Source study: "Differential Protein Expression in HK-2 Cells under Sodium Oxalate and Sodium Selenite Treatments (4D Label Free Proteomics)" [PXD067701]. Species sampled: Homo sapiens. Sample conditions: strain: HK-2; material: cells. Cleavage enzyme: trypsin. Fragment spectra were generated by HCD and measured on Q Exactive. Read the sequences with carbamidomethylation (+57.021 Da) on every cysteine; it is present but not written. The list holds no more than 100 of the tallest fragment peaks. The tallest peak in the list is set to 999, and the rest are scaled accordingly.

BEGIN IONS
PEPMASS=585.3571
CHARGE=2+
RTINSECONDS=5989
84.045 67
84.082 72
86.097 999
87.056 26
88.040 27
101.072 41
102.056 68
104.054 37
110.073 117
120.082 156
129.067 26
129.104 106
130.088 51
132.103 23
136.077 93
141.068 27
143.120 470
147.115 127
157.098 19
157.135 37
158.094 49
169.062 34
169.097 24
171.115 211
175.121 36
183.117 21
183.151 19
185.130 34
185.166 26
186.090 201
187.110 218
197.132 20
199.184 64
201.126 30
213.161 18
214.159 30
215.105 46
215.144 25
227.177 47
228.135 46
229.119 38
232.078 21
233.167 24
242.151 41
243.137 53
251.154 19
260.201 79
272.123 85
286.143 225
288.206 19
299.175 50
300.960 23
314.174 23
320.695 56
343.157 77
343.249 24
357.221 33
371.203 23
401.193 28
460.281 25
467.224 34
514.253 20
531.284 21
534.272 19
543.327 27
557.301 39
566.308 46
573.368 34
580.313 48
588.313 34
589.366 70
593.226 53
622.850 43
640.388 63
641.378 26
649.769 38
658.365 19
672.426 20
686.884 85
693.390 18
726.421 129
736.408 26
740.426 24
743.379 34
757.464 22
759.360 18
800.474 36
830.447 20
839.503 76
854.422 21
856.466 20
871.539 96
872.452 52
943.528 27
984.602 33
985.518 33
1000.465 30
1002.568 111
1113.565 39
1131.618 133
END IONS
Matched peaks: 147.12 is y(1) +K; 260.20 is y(2) +L; 460.28 is y(4) +AE; 573.37 is y(5) +L; 672.43 is y(6) +V; 871.54 is y(8) +AQ; 984.60 is y(9) +I; 186.09 is b(2) +AN; 299.18 is b(3) +I; 129.10 is y(1)-H2O; 130.09 is y(1)-NH3; 169.06 is b(2)-NH3; 580.31 is b(6)-NH3; 693.39 is b(7)-NH3; 158.09 is a(2); 314.17 is internal-LAE; 84.05 is Imm-E-H2O; 84.08 is Imm-K-NH3; 86.10 is Imm-L/I; 87.06 is Imm-N; 101.07 is Imm-Q; 102.06 is Imm-E
Matches:
1. ANIAQVLAELK [99%]
Calculated mass: 1168.6816 Da
Error: +15.4 ppm
Explained intensity: 35%
Observed mass: 1168.700 Da
Cleavage: one end was not made by the enzyme
Order not fixed by the main ion series: A1-N2, A4-Q5, A8-E9